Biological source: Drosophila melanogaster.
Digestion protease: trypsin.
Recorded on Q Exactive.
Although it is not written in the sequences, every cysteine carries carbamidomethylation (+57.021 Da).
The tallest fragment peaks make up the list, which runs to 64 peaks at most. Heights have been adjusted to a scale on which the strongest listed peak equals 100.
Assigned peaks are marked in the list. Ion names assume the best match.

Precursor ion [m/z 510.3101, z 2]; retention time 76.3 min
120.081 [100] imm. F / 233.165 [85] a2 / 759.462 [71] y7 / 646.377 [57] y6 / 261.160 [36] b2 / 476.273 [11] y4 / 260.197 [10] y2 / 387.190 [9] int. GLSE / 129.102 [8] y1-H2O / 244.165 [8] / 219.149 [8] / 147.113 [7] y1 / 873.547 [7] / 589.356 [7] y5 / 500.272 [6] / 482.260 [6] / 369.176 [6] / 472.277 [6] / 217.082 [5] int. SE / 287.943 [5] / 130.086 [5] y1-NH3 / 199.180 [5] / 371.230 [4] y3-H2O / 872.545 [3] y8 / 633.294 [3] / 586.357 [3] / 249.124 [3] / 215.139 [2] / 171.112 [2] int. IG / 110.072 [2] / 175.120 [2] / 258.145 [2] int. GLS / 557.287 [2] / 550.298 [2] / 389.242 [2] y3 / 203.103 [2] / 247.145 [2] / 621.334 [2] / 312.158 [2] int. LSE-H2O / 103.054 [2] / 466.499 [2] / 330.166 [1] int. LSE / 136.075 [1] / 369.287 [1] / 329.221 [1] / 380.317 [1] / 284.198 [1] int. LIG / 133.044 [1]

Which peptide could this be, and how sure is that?
FLIGLSELK [very strong]

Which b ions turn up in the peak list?
b2.

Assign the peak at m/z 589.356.
The ion y5 gives the peak at m/z 589.356; it corresponds to the last 5 residues (LSELK), charge 1+.